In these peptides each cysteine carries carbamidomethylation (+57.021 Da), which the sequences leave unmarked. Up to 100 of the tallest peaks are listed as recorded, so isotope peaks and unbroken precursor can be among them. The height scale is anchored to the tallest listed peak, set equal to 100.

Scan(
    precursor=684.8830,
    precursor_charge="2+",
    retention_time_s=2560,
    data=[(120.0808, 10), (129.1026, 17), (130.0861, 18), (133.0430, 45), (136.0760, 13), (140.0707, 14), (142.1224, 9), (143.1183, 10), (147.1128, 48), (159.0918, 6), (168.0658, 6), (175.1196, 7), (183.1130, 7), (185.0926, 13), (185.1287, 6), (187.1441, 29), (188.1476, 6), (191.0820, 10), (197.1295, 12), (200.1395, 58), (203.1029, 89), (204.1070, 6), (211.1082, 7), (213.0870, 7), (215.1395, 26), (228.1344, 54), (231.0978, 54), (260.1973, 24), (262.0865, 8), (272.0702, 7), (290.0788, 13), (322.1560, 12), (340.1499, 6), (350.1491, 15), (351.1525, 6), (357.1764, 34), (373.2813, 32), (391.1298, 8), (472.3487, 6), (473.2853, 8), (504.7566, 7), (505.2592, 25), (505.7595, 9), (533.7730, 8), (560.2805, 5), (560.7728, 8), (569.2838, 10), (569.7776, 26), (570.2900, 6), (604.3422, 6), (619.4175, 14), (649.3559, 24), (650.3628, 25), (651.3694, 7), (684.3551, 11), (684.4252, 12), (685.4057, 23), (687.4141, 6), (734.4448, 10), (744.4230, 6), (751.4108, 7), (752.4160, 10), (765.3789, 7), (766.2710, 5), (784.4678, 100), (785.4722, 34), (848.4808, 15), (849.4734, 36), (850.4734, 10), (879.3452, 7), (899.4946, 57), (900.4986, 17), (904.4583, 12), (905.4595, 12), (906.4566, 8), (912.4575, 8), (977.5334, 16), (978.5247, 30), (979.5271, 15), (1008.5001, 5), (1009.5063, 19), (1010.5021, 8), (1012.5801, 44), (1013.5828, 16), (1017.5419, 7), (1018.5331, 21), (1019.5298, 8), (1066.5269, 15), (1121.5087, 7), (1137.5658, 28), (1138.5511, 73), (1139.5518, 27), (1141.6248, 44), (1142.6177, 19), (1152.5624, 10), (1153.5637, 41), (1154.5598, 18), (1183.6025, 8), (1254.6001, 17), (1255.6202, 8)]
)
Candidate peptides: {"NLEIDPTIQAVR": "very likely"}
Formula: C59H101N17O20 | Backbone bonds with an ion: 7 of 11 | Order not shown by the fragments: N1-L2, T7-I8, Q9-V11
Fragment ions: y1 at 175.1196 | a2 at 200.1395 | b2-NH3 at 211.1082 | b2 at 228.1344 | b3-NH3 at 340.1499 | b3 at 357.1764 | y4 at 473.2853 | y6 at 687.4141 | b7-H2O at 765.3789 | y7 at 784.4678 | y7 isotope at 785.4722 | y8 at 899.4946 | y8 isotope at 900.4986 | y9 at 1012.5801 | y9 isotope at 1013.5828 | y10 at 1141.6248

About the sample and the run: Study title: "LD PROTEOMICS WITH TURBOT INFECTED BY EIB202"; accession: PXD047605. Derived from Scophthalmus maximus. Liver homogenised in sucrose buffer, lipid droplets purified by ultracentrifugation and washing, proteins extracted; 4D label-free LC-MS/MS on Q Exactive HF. Recorded for this sample: material: liver lipid droplets; time: 48 hours post-injection; treatment: PBS injection (control). Digestion enzyme: trypsin. The fragmentation method was HCD, and the measurements were made on Q Exactive HF.